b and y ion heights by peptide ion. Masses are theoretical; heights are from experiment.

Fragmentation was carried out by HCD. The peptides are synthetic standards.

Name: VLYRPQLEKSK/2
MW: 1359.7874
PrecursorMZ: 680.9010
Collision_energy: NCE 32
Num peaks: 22
147.113 257 y1
213.160 193 b2
234.145 951 y2
362.240 356 y3
379.221 30 b6^2
491.282 91 y4
500.285 53 b8^2
532.324 269 b4
564.332 33 b9^2
574.825 87 y9^2
604.366 81 y5
607.848 609 b10^2
631.367 155 y10^2
757.436 186 b6
829.478 193 y7
870.520 280 b7
985.579 39 y8
999.562 999 b8
1127.657 977 b9
1148.642 154 y9
1214.689 129 b10
1261.726 45 y10

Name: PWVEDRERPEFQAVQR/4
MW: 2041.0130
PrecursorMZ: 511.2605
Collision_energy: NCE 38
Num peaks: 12
175.119 282 y1
284.139 118 b2
303.178 40 y2
383.208 40 b3
472.588 143 y11^3
510.931 201 y12^3
553.945 38 y13^3
586.968 423 y14^3
601.342 57 y5
648.994 999 y15^3
748.410 62 y6
974.505 55 y8

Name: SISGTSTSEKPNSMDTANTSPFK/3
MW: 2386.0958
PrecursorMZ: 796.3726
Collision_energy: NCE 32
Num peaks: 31
147.113 130 y1
201.123 810 b2
288.155 156 b3
294.181 122 y2
345.177 119 b4
391.234 835 y3
446.225 86 b5
478.266 280 y4
533.257 27 b6
579.314 140 y5
634.304 18 b7
693.357 191 y6
705.322 118 y13^2
764.394 220 y7
769.369 221 y14^2
833.891 38 y15^2
865.441 291 y8
877.407 164 y16^2
927.931 175 y17^2
971.447 312 y18^2
980.468 294 y9
1021.970 94 y19^2
1050.481 172 y20^2
1093.997 666 y21^2
1111.509 83 y10
1198.541 95 y11
1312.584 66 y12
1409.637 999 y13
1537.732 72 y14
1666.774 26 y15
1753.806 27 y16

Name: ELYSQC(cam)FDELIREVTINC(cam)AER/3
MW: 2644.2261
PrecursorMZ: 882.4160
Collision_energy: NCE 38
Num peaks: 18
175.119 999 y1
243.134 628 b2
304.162 44 y2
624.312 237 y10^2
649.272 218 y5
680.854 91 y11^2
737.396 498 y12^2
762.356 182 y6
801.917 927 y13^2
859.431 394 y14^2
863.404 388 y7
932.965 610 y15^2
962.472 207 y8
1012.980 813 y16^2
1077.009 183 y17^2
1091.515 191 y9
1120.525 997 y18^2
1202.057 488 y19^2

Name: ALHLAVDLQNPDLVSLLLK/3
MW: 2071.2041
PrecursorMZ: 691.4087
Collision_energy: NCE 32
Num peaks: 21
147.113 172 y1
185.128 79 b2
260.197 193 y2
322.187 357 b3
360.706 106 b7^2
435.271 251 b4
486.365 91 y4
499.318 443 y9^2
506.309 368 b5
573.397 303 y5
605.377 451 b6
672.465 240 y6
720.404 999 b7
734.424 102 y13^2
785.549 238 y7
833.488 435 b8
900.576 245 y8
961.547 308 b9
997.629 925 y9
1075.589 193 b10
1111.672 185 y10

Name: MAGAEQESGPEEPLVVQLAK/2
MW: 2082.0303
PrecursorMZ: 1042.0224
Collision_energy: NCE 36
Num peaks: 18
147.113 343 y1
203.085 397 b2
218.150 301 y2
260.106 999 b3
331.143 316 b4
331.234 379 y3
459.293 466 y4
460.186 159 b5
558.361 900 y5
588.245 64 b6
657.429 290 y6
717.287 61 b7
867.566 880 y8
996.609 77 y9
1216.479 77 b12
1222.704 212 y11
1279.726 245 y12
1366.758 208 y13

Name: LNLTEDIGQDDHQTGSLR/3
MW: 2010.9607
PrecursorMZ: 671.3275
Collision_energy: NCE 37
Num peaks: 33
175.119 209 y1
228.134 999 b2
288.203 52 y2
341.218 75 b3
375.235 46 y3
399.714 99 y7^2
432.257 215 y4
442.266 13 b4
457.228 64 y8^2
514.741 60 y9^2
533.304 362 y5
578.771 31 y10^2
607.281 437 y11^2
661.363 334 y6
663.823 237 y12^2
686.336 9 b6
721.337 161 y13^2
785.858 99 y14^2
790.863 9 b14^2
798.422 401 y7
799.420 176 b7
819.374 18 b15^2
836.382 94 y15^2
892.924 16 y16^2
913.449 194 y8
1028.476 234 y9
1156.534 69 y10
1213.556 364 y11
1214.554 208 b11
1326.640 50 y12
1441.667 40 y13
1570.709 15 y14
1671.757 9 y15

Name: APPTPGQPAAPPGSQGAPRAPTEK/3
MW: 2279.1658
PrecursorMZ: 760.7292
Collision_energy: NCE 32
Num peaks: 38
147.113 38 y1
169.097 250 b2
266.150 63 b3
276.155 17 y2
367.198 154 b4
399.727 15 y7^2
463.756 15 y9^2
464.250 14 b5
474.256 28 y4
527.786 10 y10^2
545.293 10 y5
571.302 26 y11^2
648.339 82 y13^2
649.330 140 b7
696.865 999 y14^2
732.384 85 y15^2
746.383 26 b8
767.902 13 y16^2
798.447 113 y7
816.429 390 y17^2
817.420 230 b9
868.447 13 b19^2
869.484 17 y8
880.458 11 y18^2
888.457 124 b10
908.969 21 y19^2
926.505 99 y9
957.495 312 y20^2
1008.019 33 y21^2
1054.564 34 y10
1056.545 157 y22^2
1141.596 22 y11
1198.617 51 y12
1295.670 168 y13
1392.723 347 y14
1463.760 32 y15
1534.797 14 y16
1631.850 83 y17

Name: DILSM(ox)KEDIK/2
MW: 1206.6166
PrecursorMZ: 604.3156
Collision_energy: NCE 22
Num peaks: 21
147.113 186 y1
229.118 282 b2
260.197 999 y2
342.202 101 b3
375.224 49 y3
429.234 24 b4
433.718 82 y7^2
474.721 13 b8^2
490.260 515 y8^2
504.266 40 y4
531.263 8 b9^2
546.802 238 y9^2
576.270 24 b5
632.361 47 y5
704.365 9 b6
779.397 45 y6
833.407 62 b7
866.429 236 y7
948.434 646 b8
979.513 150 y8
1061.518 98 b9

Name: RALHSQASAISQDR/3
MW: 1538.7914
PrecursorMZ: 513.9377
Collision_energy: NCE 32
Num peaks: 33
175.119 270 y1
228.146 19 b2
239.648 399 b4^2
253.122 10 y4^2
283.164 255 b5^2
290.146 39 y2
309.664 32 y5^2
341.230 266 b3
347.193 852 b6^2
382.712 614 b7^2
388.698 7 y7^2
418.204 123 y3
426.228 325 b8^2
461.746 191 b9^2
478.288 608 b4
505.237 948 y4
518.288 30 b10^2
531.762 7 y10^2
561.804 17 b11^2
565.320 279 b5
600.292 35 y11^2
618.321 651 y5
683.347 16 b13^2
689.358 550 y6
693.379 80 b6
764.416 49 b7
776.390 999 y7
847.427 761 y8
851.448 26 b8
922.485 100 b9
975.485 99 y9
1035.569 11 b10
1062.517 89 y10

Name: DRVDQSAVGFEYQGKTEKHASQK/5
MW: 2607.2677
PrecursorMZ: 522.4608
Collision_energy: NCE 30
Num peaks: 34
147.113 96 y1
272.135 33 b2
275.171 19 y2
285.653 86 y5^2
307.648 43 b5^2
349.701 50 y6^2
351.164 88 b6^2
362.203 58 y3
371.204 29 b3
386.683 27 b7^2
433.241 72 y4
464.746 21 y8^2
468.913 20 y12^3
486.231 268 b4
511.927 115 y13^3
528.793 27 y9^2
557.304 204 y10^2
560.950 248 y14^3
570.299 146 y5
579.957 999 y15^3
612.979 402 y16^3
614.289 267 b5
621.333 139 y11^2
636.659 34 y17^3
684.315 133 b12^2
701.321 285 b6
702.865 490 y12^2
767.386 425 y13^2
772.358 524 b7
840.921 108 y14^2
869.431 439 y15^2
918.966 33 y16^2
928.485 57 y8
1113.601 24 y10

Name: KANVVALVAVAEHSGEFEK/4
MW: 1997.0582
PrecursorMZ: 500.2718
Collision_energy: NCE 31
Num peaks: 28
147.113 275 y1
256.663 71 b5^2
276.155 52 y2
314.182 50 b3
413.251 478 b4
417.193 205 y7^2
423.224 72 y3
481.714 89 y8^2
512.319 235 b5
517.233 517 y9^2
566.767 457 y10^2
583.351 819 b12^2
583.356 819 b6
602.286 999 y11^2
609.288 92 y5
651.820 533 y12^2
696.320 210 y6
696.440 694 b7
708.362 77 y13^2
743.880 90 y14^2
788.428 25 b16^2
795.509 74 b8
833.379 248 y7
866.546 36 b9
962.421 152 y8
1033.458 310 y9
1132.527 58 y10
1203.564 81 y11